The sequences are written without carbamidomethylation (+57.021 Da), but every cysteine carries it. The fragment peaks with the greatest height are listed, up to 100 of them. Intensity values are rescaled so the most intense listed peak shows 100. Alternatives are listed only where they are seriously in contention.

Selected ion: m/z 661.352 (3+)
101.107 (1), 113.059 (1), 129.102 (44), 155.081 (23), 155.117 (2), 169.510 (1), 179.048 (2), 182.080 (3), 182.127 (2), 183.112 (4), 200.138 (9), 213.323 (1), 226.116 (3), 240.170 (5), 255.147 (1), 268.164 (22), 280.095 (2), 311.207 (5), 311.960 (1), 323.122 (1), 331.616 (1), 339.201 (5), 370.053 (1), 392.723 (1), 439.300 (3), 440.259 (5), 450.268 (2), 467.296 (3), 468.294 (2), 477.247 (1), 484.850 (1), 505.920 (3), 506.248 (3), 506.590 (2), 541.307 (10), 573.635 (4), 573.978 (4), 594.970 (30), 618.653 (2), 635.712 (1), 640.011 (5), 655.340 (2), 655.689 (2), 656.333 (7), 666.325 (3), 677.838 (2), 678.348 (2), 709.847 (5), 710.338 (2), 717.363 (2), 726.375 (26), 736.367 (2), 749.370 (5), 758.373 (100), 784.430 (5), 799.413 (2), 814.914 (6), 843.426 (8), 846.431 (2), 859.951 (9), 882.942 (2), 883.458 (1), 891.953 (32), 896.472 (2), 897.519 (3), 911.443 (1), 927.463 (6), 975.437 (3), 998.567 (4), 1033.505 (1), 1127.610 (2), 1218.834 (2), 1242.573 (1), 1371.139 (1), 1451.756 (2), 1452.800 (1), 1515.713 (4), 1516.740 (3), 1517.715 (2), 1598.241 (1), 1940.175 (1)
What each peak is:
101.11	a1
155.08	int PG
182.13	b2-H2O
183.11	b2-NH3
200.14	b2
226.12	int APG
255.15	y2-NH3
268.16	int PGI
339.20	int APGI
439.30	a5
440.26	y4
450.27	b5-NH3
467.30	b5
541.31	y5
594.97	y17+++
618.65	y18+++
640.01	precursor-CH4SO+++
655.34	precursor-H2O+++
656.33	y6
666.33	y12++
709.85	y13++
726.38	y14-CH4SO++
749.37	y14-H2O++
758.37	y14++
784.43	y7
814.91	y15++
843.43	y16++
859.95	y17-CH4SO++
882.94	y17-H2O++
891.95	y17++
897.52	y8
927.46	y18++
998.57	y9
1127.61	y10
What it could be: {"KAPGIPSGM[+15.9949]ETLKDTPAPR": "99%"}
Chemical formula: C85H144N24O28S; Explained intensity: 72%

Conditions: The sample originates from Homo sapiens. The data were collected using HCD fragmentation.